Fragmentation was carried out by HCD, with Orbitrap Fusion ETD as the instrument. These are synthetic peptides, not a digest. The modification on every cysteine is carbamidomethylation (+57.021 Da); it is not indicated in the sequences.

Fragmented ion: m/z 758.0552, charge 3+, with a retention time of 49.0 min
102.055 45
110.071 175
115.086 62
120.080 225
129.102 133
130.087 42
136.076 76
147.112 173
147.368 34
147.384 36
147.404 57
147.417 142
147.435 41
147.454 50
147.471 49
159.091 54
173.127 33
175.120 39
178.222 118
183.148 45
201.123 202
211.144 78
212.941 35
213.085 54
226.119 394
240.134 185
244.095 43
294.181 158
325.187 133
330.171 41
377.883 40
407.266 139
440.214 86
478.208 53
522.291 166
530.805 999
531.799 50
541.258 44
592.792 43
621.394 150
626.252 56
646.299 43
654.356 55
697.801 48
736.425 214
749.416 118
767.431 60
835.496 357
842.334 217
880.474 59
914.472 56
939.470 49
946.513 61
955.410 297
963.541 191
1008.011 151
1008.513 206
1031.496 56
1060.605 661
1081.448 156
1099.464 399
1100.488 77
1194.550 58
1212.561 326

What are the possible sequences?
GSLPEDHFSELPQVDTILFK, high, 99%

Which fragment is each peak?
y9++ (530.81); y9 (1060.61); b10 (1099.46); int(PQ) (226.12); y7 (835.50); b11 (1212.56); imm. F (120.08); y6 (736.43); y17++ isotope (1008.51); int(SL) (201.12); y8 (963.54); b3-H2O (240.13); imm. H (110.07); y1 (147.11); y9-NH3++ (522.29); y2 (294.18); b10-H2O (1081.45); y17++ (1008.01); y5 (621.39); y3 (407.27); int(PQV) (325.19); y1-H2O (129.10); int(PQVD) (440.21); int(LP) (211.14); y8-NH3 (946.51); b11-H2O (1194.55); int(PEDHF) (626.25); int(LP-CO) (183.15); imm. E (102.06); int(PQVDT) (541.26); b12-H2O++ (646.30); y1-NH3 (130.09); int(SEL) (330.17); int(SL-CO) (173.13)

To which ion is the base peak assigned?
The ion y9++ gives the peak at m/z 530.805; it corresponds to the last 9 residues (PQVDTILFK), charge 2+.

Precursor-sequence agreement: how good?
The error is +0.6 ppm relative to the theoretical m/z of 758.0547.

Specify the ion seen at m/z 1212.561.
The signal at m/z 1212.561 corresponds to b11, namely the first 11 residues (GSLPEDHFSEL), charge 1+.

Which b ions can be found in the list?
b10 and b11.